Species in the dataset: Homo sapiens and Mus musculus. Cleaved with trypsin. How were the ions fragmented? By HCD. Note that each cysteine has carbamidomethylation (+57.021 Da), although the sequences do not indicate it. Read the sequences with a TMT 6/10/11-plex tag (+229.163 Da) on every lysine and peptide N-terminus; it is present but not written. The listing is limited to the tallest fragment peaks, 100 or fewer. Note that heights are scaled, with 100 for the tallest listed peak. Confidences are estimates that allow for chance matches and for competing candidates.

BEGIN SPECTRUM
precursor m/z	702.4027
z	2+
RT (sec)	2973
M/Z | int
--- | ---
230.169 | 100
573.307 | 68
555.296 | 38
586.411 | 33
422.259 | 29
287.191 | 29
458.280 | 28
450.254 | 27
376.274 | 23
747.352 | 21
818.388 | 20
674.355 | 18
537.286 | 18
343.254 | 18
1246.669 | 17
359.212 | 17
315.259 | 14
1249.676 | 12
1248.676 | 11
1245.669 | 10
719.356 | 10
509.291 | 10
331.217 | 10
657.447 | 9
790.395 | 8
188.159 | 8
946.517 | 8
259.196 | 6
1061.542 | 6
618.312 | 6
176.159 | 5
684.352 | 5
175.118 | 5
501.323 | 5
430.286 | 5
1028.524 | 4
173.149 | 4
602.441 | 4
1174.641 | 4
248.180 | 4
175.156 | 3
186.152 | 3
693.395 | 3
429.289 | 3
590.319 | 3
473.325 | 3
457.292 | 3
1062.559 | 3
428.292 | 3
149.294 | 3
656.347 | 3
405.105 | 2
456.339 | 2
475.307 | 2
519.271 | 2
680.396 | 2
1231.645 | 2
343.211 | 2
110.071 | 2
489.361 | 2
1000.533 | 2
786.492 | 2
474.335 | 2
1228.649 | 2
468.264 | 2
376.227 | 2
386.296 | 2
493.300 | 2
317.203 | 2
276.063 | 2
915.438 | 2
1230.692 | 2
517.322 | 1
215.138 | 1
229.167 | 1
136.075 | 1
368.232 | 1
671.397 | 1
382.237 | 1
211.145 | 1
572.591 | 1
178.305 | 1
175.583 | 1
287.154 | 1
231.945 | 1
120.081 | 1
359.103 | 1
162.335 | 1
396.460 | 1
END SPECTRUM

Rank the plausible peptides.
IDCEAPLK
Probability correct: 0.99

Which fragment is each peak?
376.274 (y(1) +K), 489.361 (y(2) +L), 586.411 (y(3) +P), 657.447 (y(4) +A), 786.492 (y(5) +E), 946.517 (y(6) +C), 1061.542 (y(7) +D), 343.254 (b(1) +I), 458.280 (b(2) +D), 618.312 (b(3) +C), 747.352 (b(4) +E), 818.388 (b(5) +A), 915.438 (b(6) +P), 1028.524 (b(7) +L), 315.259 (a(1)), 430.286 (a(2)), 590.319 (a(3)), 719.356 (a(4)), 790.395 (a(5)), 1000.533 (a(7)), 693.395 (p-H2O^2), 405.105 (int DCE), 230.169 (whole tag)